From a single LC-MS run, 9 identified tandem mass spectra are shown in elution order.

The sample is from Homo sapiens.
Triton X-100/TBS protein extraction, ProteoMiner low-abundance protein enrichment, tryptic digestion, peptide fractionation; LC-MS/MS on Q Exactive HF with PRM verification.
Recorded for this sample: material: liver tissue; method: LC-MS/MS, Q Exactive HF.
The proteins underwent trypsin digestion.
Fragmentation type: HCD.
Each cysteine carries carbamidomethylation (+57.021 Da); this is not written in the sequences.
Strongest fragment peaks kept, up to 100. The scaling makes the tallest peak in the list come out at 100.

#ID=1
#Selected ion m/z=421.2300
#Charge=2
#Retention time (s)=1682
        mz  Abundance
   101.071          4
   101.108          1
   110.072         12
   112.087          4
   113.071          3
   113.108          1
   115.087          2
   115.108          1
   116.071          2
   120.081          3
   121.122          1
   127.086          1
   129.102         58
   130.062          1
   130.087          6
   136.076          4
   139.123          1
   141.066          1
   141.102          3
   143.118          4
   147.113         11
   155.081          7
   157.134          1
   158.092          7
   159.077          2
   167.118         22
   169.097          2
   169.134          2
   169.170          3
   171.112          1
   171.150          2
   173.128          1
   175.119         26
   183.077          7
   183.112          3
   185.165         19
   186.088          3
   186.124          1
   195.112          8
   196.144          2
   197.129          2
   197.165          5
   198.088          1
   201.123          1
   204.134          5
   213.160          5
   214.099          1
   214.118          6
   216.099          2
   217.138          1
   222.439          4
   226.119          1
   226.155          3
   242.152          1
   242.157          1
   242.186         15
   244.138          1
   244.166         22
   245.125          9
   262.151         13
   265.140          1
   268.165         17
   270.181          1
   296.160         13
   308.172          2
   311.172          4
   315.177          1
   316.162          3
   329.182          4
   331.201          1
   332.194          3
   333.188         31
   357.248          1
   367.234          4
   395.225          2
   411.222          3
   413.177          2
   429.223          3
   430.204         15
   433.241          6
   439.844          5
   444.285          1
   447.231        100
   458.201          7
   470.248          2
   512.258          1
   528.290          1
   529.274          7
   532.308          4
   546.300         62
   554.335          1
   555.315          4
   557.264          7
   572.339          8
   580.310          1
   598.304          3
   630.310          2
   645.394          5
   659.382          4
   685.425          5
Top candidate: [Gln->pyro-Glu]-QAIVNASR - almost certain, 99%
Theoretical neutral mass: 840.4454 Da; Protein match: Copine-3 (CPNE3, O75131); Species: Homo sapiens; Neutral mass: 840.445 Da
Ion assignments:
m/z 101.071: Imm-Q
m/z 112.087: Imm-R-17
m/z 141.066: internal AS-18
m/z 155.081: a2
m/z 158.092: y1-17
m/z 159.077: internal AS
m/z 175.119: y1
m/z 183.077: b2
m/z 185.165: internal IV-28
m/z 186.088: internal NA
m/z 186.124: internal VN-28
m/z 213.160: internal IV
m/z 214.118: internal VN
m/z 244.138: y2-18
m/z 245.125: y2-17
m/z 262.151: y2
m/z 265.140: y5-17^2
m/z 268.165: a3
m/z 296.160: b3
m/z 315.177: y3-18
m/z 316.162: y3-17
m/z 333.188: y3
m/z 367.234: a4
m/z 395.225: b4
m/z 429.223: y4-18
m/z 430.204: y4-17
m/z 447.231: y4
m/z 528.290: y5-18
m/z 529.274: y5-17
m/z 546.300: y5
m/z 580.310: b6
m/z 659.382: y6

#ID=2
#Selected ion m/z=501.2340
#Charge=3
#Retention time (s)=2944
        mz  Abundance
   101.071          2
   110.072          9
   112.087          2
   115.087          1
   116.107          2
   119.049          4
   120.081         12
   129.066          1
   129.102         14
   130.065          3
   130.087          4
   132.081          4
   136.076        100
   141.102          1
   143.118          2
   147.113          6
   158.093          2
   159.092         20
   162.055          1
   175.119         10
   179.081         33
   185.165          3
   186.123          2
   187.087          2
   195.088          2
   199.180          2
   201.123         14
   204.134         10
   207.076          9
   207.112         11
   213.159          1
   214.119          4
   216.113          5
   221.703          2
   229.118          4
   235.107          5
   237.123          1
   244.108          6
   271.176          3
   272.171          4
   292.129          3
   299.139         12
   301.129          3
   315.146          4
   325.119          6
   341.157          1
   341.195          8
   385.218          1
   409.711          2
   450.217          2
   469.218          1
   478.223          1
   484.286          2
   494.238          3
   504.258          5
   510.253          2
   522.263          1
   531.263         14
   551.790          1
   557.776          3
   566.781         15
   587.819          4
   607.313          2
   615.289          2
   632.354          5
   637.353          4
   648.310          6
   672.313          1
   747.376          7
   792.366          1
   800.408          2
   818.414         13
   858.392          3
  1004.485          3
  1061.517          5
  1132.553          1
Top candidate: [Carbamyl]-YYAGWADKYHGK - almost certain, 99%
Theoretical neutral mass: 1500.6786 Da; Protein match: Aldehyde dehydrogenase, mitochondrial (ALDH2, P05091); Species: Homo sapiens; Neutral mass: 1500.680 Da
Ion assignments:
m/z 101.071: internal AG-28
m/z 110.072: Imm-H
m/z 129.066: internal AG
m/z 129.102: y1-18
m/z 130.087: y1-17
m/z 136.076: Imm-Y
m/z 147.113: y1
m/z 159.092: Imm-W
m/z 179.081: a1
m/z 186.123: y2-18
m/z 195.088: internal HG
m/z 204.134: y2
m/z 207.076: b1
m/z 207.112: internal YA-28
m/z 216.113: internal GW-28
m/z 235.107: internal YA
m/z 244.108: internal GW
m/z 292.129: internal YAG
m/z 301.129: internal YH
m/z 315.146: internal AGW
m/z 341.195: y3
m/z 409.711: y7^2
m/z 494.238: y8-17^2
m/z 504.258: y4
m/z 522.263: y9-18^2
m/z 531.263: y9^2
m/z 557.776: y10-18^2
m/z 566.781: y10^2
m/z 632.354: y5
m/z 648.310: y11^2
m/z 747.376: y6
m/z 800.408: y7-18
m/z 818.414: y7
m/z 1004.485: y8
m/z 1061.517: y9
m/z 1132.553: y10

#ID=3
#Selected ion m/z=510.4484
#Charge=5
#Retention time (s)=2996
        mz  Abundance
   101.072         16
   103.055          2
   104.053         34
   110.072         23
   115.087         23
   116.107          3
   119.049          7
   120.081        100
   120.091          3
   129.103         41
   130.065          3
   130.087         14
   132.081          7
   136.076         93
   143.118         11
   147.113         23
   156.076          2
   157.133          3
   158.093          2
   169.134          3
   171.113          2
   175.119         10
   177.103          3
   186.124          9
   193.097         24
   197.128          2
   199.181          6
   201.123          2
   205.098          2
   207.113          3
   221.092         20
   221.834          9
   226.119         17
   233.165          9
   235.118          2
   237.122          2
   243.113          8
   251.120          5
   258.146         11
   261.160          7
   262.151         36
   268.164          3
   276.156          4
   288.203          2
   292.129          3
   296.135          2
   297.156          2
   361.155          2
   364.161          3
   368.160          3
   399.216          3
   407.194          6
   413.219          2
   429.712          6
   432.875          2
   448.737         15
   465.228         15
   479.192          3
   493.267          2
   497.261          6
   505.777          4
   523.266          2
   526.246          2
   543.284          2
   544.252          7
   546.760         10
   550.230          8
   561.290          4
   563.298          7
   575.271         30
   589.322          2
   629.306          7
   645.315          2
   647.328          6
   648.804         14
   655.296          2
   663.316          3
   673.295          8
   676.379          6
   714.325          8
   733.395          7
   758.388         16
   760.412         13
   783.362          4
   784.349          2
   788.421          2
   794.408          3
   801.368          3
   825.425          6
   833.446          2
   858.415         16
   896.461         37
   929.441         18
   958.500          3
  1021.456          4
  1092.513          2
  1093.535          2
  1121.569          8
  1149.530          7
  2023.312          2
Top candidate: YGLSAHPVAPQMFGYAGKEHMEK - almost certain, 99%
Theoretical neutral mass: 2547.2039 Da; Protein match: Sterol carrier protein 2 (SCP2, P22307); Species: Homo sapiens; Neutral mass: 2547.206 Da
Ion assignments:
m/z 101.072: Imm-Q
m/z 104.053: Imm-M
m/z 110.072: Imm-H
m/z 120.081: Imm-F
m/z 129.103: y1-18
m/z 130.087: y1-17
m/z 136.076: Imm-Y
m/z 143.118: internal GL-28
m/z 147.113: y1
m/z 169.134: internal PV-28
m/z 171.113: internal GL
m/z 177.103: internal FG-28
m/z 186.124: internal GK
m/z 193.097: a2
m/z 197.128: internal PV
m/z 201.123: internal LS
m/z 205.098: internal FG
m/z 221.092: b2
m/z 226.119: internal PQ
m/z 235.118: internal HP
m/z 258.146: y2-18
m/z 268.164: internal PVA
m/z 276.156: y2
m/z 292.129: internal GYA
m/z 296.135: internal SAH
m/z 297.156: internal APQ
m/z 368.160: internal FGY
m/z 407.194: y3
m/z 413.219: b8^2
m/z 429.712: y7^2
m/z 432.875: y11^3
m/z 448.737: b9^2
m/z 465.228: y8^2
m/z 497.261: b10^2
m/z 526.246: y4-18
m/z 544.252: y4
m/z 546.760: y9^2
m/z 561.290: b11^2
m/z 575.271: y10^2
m/z 629.306: b6
m/z 648.804: y11^2
m/z 673.295: y5
m/z 714.325: y12^2
m/z 801.368: b22^3
m/z 825.425: b8
m/z 858.415: y7
m/z 896.461: b9
m/z 929.441: y8
m/z 1092.513: y9
m/z 1121.569: b11
m/z 1149.530: y10

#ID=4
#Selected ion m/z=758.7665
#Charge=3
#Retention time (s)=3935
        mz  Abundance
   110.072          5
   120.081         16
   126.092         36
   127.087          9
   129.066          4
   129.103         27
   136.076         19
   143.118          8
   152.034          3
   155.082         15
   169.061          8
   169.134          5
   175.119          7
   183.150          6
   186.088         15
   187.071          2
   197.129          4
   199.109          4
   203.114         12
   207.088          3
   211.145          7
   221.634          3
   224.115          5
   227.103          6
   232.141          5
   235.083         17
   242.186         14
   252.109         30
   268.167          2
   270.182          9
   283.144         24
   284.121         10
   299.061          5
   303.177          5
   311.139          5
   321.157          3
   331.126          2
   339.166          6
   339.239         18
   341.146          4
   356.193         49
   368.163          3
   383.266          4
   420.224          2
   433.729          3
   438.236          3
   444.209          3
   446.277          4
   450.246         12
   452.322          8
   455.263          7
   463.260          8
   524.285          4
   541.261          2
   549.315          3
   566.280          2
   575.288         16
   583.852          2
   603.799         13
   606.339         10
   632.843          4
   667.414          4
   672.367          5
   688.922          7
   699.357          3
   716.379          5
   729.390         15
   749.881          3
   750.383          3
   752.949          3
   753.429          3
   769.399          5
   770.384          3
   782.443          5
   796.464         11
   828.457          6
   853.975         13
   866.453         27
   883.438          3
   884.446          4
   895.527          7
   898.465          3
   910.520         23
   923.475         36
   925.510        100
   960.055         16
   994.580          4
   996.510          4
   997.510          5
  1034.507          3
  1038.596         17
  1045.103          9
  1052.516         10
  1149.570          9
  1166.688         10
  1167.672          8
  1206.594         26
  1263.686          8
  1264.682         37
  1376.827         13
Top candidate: GQK[Acetyl]VLDSGAPIKIPVGPETLGR - highly likely, 95%
Theoretical neutral mass: 2273.2743 Da; Protein match: ATP synthase F(1) complex subunit beta, mitochondrial (ATP5F1B, P06576); Species: Homo sapiens; Neutral mass: 2273.278 Da
Ion assignments:
m/z 126.092: Imm-K(ac)-17
m/z 143.118: Imm-K(ac)
m/z 169.061: b2-17
m/z 175.119: y1
m/z 186.088: b2
m/z 232.141: y2
m/z 331.126: internal DSGA
m/z 339.166: b3-17
m/z 339.239: internal PIK
m/z 356.193: b3
m/z 383.266: internal K[Acetyl]VL
m/z 438.236: b4-17
m/z 446.277: y4
m/z 452.322: internal PIKI
m/z 455.263: b4
m/z 463.260: y9^2
m/z 583.852: y11^2
m/z 672.367: y6
m/z 688.922: y13^2
m/z 729.390: y7
m/z 752.949: y15^2
m/z 796.464: y16^2
m/z 828.457: y8
m/z 853.975: y17^2
m/z 898.465: b9
m/z 910.520: y18^2
m/z 925.510: y9
m/z 960.055: y19^2
m/z 1038.596: y10
m/z 1045.103: y20^2
m/z 1166.688: y11
m/z 1376.827: y13

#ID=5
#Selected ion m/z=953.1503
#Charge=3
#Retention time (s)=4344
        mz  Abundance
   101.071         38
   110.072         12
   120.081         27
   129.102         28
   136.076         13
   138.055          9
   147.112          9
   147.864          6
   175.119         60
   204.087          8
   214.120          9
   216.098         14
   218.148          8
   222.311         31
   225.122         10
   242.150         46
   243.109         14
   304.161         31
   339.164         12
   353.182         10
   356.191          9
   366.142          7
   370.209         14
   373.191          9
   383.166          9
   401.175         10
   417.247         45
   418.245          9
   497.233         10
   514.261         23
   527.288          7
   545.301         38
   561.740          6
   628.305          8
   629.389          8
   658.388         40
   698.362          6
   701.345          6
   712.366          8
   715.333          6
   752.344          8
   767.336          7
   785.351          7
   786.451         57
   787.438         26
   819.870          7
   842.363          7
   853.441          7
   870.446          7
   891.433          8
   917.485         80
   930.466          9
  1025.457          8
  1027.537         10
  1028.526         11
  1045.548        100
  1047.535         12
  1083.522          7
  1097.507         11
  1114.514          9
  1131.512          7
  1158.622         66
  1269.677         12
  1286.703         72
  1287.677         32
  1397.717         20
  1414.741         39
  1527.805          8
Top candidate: SAGGQLNSSGPSASQLQQLQMQLQLER via the M+1 peak - highly likely, 90%
Theoretical neutral mass: 2855.4196 Da; Protein match: E3 ubiquitin-protein ligase KCMF1 (KCMF1, Q9P0J7); Species: Homo sapiens; Neutral mass: 2856.429 Da (M+1 peak)
Ion assignments:
m/z 101.071: Imm-Q
m/z 175.119: y1
m/z 216.098: b3
m/z 242.150: internal QL
m/z 243.109: internal GGQ
m/z 304.161: y2
m/z 356.191: internal QLN
m/z 370.209: internal QLQ
m/z 373.191: internal LQM
m/z 383.166: b5-18
m/z 401.175: b5
m/z 417.247: y3
m/z 497.233: b6-17
m/z 514.261: b6
m/z 527.288: y4-18
m/z 545.301: y4
m/z 628.305: b7
m/z 658.388: y5
m/z 715.333: b8
m/z 785.351: b9-17
m/z 786.451: y6
m/z 842.363: b10-17
m/z 917.485: y7
m/z 1025.457: b12-18
m/z 1027.537: y8-18
m/z 1028.526: y8-17
m/z 1045.548: y8
m/z 1097.507: b13-17
m/z 1114.514: b13
m/z 1158.622: y9
m/z 1269.677: y10-17
m/z 1286.703: y10
m/z 1397.717: y11-17
m/z 1414.741: y11
m/z 1527.805: y12

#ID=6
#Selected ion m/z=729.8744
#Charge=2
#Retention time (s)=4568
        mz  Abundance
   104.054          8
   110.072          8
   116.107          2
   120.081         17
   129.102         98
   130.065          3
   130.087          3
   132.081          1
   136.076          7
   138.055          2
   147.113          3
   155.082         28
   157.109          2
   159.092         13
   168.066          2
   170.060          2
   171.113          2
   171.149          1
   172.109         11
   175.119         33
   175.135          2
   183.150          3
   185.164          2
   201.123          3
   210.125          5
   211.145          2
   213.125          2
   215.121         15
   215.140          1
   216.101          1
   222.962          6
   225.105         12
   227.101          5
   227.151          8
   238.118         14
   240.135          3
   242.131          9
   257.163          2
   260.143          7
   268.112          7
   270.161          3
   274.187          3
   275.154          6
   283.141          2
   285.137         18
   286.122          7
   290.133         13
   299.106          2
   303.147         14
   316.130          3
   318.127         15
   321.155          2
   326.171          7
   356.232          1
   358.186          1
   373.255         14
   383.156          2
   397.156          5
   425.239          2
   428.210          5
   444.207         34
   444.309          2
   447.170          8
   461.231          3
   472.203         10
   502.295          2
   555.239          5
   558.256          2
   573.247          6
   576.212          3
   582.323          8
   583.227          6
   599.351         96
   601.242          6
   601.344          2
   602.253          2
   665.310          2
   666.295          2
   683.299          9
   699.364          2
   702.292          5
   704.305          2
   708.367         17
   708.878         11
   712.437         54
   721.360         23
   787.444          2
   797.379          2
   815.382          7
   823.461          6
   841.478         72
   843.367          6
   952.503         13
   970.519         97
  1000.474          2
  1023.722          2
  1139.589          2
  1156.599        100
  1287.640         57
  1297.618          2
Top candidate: [Carbamyl]-KMWEELPEVVR - almost certain, 99%
Theoretical neutral mass: 1457.7337 Da; Protein match: D-beta-hydroxybutyrate dehydrogenase, mitochondrial (BDH1, Q02338); Species: Homo sapiens; Neutral mass: 1457.734 Da
Ion assignments:
m/z 104.054: Imm-M
m/z 157.109: y1-18
m/z 159.092: Imm-W
m/z 172.109: b1
m/z 175.119: y1
m/z 183.150: internal LP-28
m/z 211.145: internal LP
m/z 227.101: internal PE
m/z 257.163: y2-17
m/z 274.187: y2
m/z 275.154: a2
m/z 285.137: b2-18
m/z 286.122: b2-17
m/z 290.133: internal MW-28
m/z 303.147: b2
m/z 316.130: internal WE
m/z 318.127: internal MW
m/z 326.171: internal PEV
m/z 356.232: y3-17
m/z 373.255: y3
m/z 425.239: internal PEVV
m/z 447.170: internal MWE
m/z 461.231: a3
m/z 472.203: b3-17
m/z 502.295: y4
m/z 558.256: internal WEEL
m/z 576.212: internal MWEE
m/z 582.323: y5-17
m/z 599.351: y5
m/z 601.242: b4-17
m/z 712.437: y6
m/z 721.360: precursor-17^2
m/z 823.461: y7-18
m/z 841.478: y7
m/z 843.367: b6-17
m/z 952.503: y8-18
m/z 970.519: y8
m/z 1156.599: y9
m/z 1287.640: y10

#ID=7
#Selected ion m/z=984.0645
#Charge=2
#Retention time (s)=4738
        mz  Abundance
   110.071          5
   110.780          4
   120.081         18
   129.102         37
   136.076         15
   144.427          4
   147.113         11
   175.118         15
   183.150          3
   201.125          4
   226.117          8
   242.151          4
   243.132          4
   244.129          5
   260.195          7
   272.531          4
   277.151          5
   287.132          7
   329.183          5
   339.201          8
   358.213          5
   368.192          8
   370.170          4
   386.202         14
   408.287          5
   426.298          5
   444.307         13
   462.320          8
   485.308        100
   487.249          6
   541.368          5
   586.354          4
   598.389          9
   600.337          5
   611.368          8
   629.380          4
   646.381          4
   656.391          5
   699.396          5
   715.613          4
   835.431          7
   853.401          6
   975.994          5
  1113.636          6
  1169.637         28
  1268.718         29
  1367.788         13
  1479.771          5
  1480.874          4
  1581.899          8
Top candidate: [Carbamyl]-DKVTLVVGASQDIIPQLK - almost certain, 99%
Theoretical neutral mass: 1966.1099 Da; Protein match: Catechol O-methyltransferase (COMT, P21964); Species: Homo sapiens; Neutral mass: 1966.114 Da
Ion assignments:
m/z 129.102: y1-18
m/z 147.113: y1
m/z 226.117: internal PQ
m/z 242.151: internal QL
m/z 260.195: y2
m/z 287.132: b2
m/z 339.201: internal IPQ
m/z 358.213: a3
m/z 368.192: b3-18
m/z 386.202: b3
m/z 485.308: y4
m/z 487.249: b4
m/z 598.389: y5
m/z 600.337: b5
m/z 699.396: b6
m/z 1169.637: y11
m/z 1268.718: y12
m/z 1367.788: y13
m/z 1480.874: y14
m/z 1581.899: y15

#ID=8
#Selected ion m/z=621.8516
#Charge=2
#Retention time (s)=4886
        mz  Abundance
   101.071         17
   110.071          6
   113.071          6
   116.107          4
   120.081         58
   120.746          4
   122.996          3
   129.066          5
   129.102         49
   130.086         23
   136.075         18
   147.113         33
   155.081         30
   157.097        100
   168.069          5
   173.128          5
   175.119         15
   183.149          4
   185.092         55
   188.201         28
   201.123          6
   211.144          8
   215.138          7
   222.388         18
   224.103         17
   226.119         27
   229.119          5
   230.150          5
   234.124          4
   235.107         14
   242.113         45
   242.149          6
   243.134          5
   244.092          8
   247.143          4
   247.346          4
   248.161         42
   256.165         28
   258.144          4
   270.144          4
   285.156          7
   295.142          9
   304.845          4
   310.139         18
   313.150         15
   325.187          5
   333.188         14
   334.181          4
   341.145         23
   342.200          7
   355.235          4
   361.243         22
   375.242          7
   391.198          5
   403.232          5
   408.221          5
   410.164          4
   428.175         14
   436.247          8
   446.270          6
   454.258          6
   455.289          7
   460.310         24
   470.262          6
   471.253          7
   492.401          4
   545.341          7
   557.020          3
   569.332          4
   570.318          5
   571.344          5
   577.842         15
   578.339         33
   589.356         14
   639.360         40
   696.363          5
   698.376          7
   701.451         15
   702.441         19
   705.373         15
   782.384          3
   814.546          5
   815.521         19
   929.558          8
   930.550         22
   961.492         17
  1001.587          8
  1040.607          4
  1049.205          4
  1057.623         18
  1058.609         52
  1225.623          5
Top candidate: SPGADLLQ[Deamidated]VLTK - almost certain, 99%
Theoretical neutral mass: 1241.6867 Da; Protein match: Triokinase/FMN cyclase (TKFC, Q3LXA3); Species: Homo sapiens; Neutral mass: 1241.689 Da
Ion assignments:
m/z 101.071: internal GA-28
m/z 129.066: internal GA
m/z 129.102: y1-18
m/z 130.086: y1-17
m/z 147.113: y1
m/z 155.081: internal PG
m/z 157.097: a2
m/z 185.092: b2
m/z 201.123: internal DL-28
m/z 215.138: internal LT
m/z 224.103: b3-18
m/z 226.119: internal PGA
m/z 229.119: internal DL
m/z 230.150: y2-18
m/z 242.113: b3
m/z 243.134: internal LQ[Deamidated]
m/z 244.092: internal GAD
m/z 248.161: y2
m/z 285.156: a4
m/z 295.142: b4-18
m/z 313.150: b4
m/z 341.145: internal PGAD
m/z 342.200: internal DLL
m/z 361.243: y3
m/z 410.164: b5-18
m/z 428.175: b5
m/z 455.289: internal LLQ[Deamidated]V
m/z 460.310: y4
m/z 569.332: y11-18^2
m/z 571.344: y5-18
m/z 578.339: y11^2
m/z 589.356: y5
m/z 702.441: y6
m/z 815.521: y7
m/z 930.550: y8
m/z 1001.587: y9
m/z 1040.607: y10-18
m/z 1058.609: y10
Another precursor seems to contribute: GMTTLLSSLGAQCVIASR/3 at m/z 622.33, with y1 175.119, y3 333.188, y4 446.270, y5 545.341, y6 705.373, y9 961.492

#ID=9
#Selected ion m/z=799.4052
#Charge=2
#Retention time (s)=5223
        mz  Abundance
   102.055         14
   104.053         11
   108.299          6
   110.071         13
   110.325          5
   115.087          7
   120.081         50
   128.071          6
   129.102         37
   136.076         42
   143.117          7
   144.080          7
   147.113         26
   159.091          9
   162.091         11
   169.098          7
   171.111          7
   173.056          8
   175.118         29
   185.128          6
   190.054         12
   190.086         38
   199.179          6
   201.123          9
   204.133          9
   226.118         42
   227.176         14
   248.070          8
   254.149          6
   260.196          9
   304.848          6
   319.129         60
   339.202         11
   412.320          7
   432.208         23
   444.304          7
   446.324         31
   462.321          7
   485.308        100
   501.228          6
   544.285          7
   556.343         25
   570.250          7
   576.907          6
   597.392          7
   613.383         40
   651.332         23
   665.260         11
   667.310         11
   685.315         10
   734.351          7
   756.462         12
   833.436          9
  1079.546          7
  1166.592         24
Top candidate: [Acetyl]-FELSCYSLAPQIK - highly likely, 90%
Theoretical neutral mass: 1596.7858 Da; Protein match: Argininosuccinate synthase (ASS1, P00966); Species: Homo sapiens; Neutral mass: 1596.796 Da
Ion assignments:
m/z 102.055: Imm-E
m/z 120.081: Imm-F
m/z 129.102: y1-18
m/z 136.076: Imm-Y
m/z 147.113: y1
m/z 162.091: a1
m/z 169.098: internal AP
m/z 185.128: internal LA
m/z 190.086: b1
m/z 201.123: internal LS
m/z 226.118: internal PQ
m/z 248.070: internal SC
m/z 260.196: y2
m/z 319.129: b2
m/z 339.202: internal PQI
m/z 432.208: b3
m/z 485.308: y4
m/z 501.228: b4-18
m/z 556.343: y5
m/z 756.462: y7
m/z 1079.546: y9
m/z 1166.592: y10